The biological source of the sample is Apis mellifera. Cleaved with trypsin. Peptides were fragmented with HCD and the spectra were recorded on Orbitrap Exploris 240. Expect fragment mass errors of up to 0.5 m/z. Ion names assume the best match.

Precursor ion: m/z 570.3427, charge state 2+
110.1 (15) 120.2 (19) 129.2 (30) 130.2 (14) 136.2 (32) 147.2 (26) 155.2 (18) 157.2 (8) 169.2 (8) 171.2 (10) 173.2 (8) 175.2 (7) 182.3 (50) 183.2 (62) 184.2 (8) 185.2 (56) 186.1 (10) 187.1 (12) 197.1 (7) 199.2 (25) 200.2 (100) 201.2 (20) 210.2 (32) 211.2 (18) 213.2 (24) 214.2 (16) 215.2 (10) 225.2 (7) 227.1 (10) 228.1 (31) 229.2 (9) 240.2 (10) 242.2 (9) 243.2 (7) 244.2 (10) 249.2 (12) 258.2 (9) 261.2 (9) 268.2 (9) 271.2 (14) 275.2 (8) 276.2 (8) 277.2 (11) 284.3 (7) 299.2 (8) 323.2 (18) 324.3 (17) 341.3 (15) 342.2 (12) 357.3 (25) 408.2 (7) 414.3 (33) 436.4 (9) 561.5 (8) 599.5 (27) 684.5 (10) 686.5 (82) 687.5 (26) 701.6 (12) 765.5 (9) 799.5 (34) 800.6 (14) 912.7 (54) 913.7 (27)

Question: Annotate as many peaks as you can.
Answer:
| m/z | ion |
|---|---|
| 147.2 | y_1 +K |
| 357.3 | y_3 +PI |
| 414.3 | y_4 +G |
| 599.5 | y_6 +GQ |
| 686.5 | y_7 +S |
| 799.5 | y_8 +I |
| 912.7 | y_9 +L |
| 228.1 | b_2 +QV |
| 341.3 | b_3 +L |
| 129.2 | y_1-H2O |
| 242.2 | y_2-H2O |
| 210.2 | b_2-H2O |
| 323.2 | b_3-H2O |
| 436.4 | b_4-H2O |
| 765.5 | b_8-H2O |
| 200.2 | a_2 |
| 561.5 | precursor-H2O^2 |
| 687.5 | y_7+i |
| 800.6 | y_8+i |
| 913.7 | y_9+i |

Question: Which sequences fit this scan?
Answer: QVLISGQGPIK
Certainty: 99%

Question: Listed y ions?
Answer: y1, y3, y4, y6, y7, y8 and y9.

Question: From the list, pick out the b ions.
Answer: b2 and b3.

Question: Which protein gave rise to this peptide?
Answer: Haloacid dehalogenase-like hydrolase domain-containing 5 (410690, A0A7M7R6L4), residues 113 to 123.